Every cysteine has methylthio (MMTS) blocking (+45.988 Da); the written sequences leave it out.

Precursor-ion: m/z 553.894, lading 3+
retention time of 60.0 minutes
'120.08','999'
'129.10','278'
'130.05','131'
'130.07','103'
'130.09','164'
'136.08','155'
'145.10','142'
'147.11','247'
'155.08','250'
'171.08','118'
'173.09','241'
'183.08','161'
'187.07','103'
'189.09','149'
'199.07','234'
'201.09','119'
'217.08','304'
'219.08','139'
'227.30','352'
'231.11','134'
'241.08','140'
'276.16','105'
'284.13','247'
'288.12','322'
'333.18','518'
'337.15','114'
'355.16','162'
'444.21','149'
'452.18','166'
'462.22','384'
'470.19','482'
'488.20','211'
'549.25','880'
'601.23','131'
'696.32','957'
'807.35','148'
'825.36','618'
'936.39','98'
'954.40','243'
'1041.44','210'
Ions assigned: 147.11 -> y1, 276.16 -> y2, 333.18 -> y3, 462.22 -> y4, 549.25 -> y5, 696.32 -> y6, 825.36 -> y7, 954.40 -> y8, 1041.44 -> y9, 201.09 -> b2, 488.20 -> b5, 129.10 -> y1-H2O, 130.09 -> y1-NH3, 444.21 -> y4-H2O, 807.35 -> y7-H2O, 936.39 -> y8-H2O, 183.08 -> b2-H2O, 284.13 -> b3-H2O, 355.16 -> b4-H2O, 470.19 -> b5-H2O, 601.23 -> b6-H2O, 173.09 -> a2, 187.07 -> internal AD, 189.09 -> internal SE-CO, 199.07 -> internal SE-H2O, 217.08 -> internal SE, 219.08 -> internal MS, 288.12 -> internal TAD, 120.08 -> imm. F
Peptide: EATADMSEEFSEGEK, probability 0.99
Modified residues: none
Formula: C67H102N16O31S
Intensity explained: 83%
Backbone bonds with an ion: 11 of 14
Protein's organism: Arabidopsis thaliana
Measured neutral mass: 1658.660 Da
Residues whose order the peaks leave open: E1-A2, T3-D5

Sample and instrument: Species sampled: Arabidopsis thaliana. Sample details: strain: Col-0; material: seedlings, 7-day-old; extract: streptavidin pull-down of biotinylated proteins, on-bead trypsin digest. Protease: trypsin. Fragmentation by HCD; spectra measured on Orbitrap Exploris 480.